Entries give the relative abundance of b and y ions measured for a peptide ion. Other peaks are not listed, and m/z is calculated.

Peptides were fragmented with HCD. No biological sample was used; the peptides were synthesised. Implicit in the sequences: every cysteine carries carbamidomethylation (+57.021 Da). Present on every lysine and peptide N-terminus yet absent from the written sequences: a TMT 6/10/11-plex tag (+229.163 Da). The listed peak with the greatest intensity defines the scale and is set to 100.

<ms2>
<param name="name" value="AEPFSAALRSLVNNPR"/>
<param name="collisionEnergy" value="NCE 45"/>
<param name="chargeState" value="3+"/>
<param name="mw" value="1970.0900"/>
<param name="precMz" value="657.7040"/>
<MZ>175.119 272.172 301.207 386.215 430.250 478.275 500.258 527.303 534.817 570.336 586.835 599.326 605.854 630.351 649.370 674.371 686.893 712.410 736.427 761.403 771.431 793.449 799.442 832.440 835.952 850.470 898.996 903.477 955.543 1016.561</MZ>
<i>30 42 45 6 100 1 14 25 2 4 7 17 3 7 4 23 8 14 6 27 22 10 36 23 2 4 3 21 1 5</i>
<ion>"y1" "y2" "b1" "y3" "b2" "y8²⁺" "y4" "b3" "y9²⁺" "y10²⁺" "b9²⁺" "y5" "y11²⁺" "b10²⁺" "y12²⁺" "b4" "b11²⁺" "y6" "b12²⁺" "b5" "y14²⁺" "b13²⁺" "y7" "b6" "y15²⁺" "b14²⁺" "b15²⁺" "b7" "y8" "b8"</ion>
</ms2>

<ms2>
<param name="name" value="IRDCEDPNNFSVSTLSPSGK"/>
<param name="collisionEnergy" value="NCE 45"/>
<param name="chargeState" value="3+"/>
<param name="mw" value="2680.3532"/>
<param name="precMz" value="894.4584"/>
<MZ>250.181 307.695 309.195 343.254 376.276 387.710 433.297 452.231 499.355 509.745 520.329 558.271 614.382 615.293 617.382 672.314 704.414 745.848 774.413 789.364 817.498 903.456 918.546 1005.578 1018.482 1229.578 1343.621</MZ>
<i>2 12 3 9 16 3 20 9 5 100 25 6 10 14 42 18 19 3 2 3 4 8 2 2 41 3 3</i>
<ion>"b2²⁺" "b3²⁺" "y4²⁺" "b1" "y1" "b4²⁺" "y2" "b5²⁺" "b2" "b6²⁺" "y3" "b7²⁺" "b3" "b8²⁺" "y4" "b9²⁺" "y5" "b10²⁺" "b4" "b11²⁺" "y6" "b5" "y7" "y8" "b6" "b8" "b9"</ion>
</ms2>

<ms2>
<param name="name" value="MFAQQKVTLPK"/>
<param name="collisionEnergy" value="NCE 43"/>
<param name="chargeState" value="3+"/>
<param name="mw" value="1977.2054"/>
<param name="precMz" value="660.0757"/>
<MZ>361.211 376.276 473.328 508.279 572.397 579.316 586.413 596.849 636.426 646.383 687.460 696.907 707.375 735.974 753.449 786.529 809.508 835.433 1192.691 1291.760</MZ>
<i>35 19 100 22 3 18 9 20 2 9 12 12 15 3 4 6 2 11 2 1</i>
<ion>"b1" "y1" "y2" "b2" "y6²⁺" "b3" "y3" "b6²⁺" "y7²⁺" "b7²⁺" "y4" "b8²⁺" "b4" "y9²⁺" "b9²⁺" "y5" "y10²⁺" "b5" "b6" "b7"</ion>
</ms2>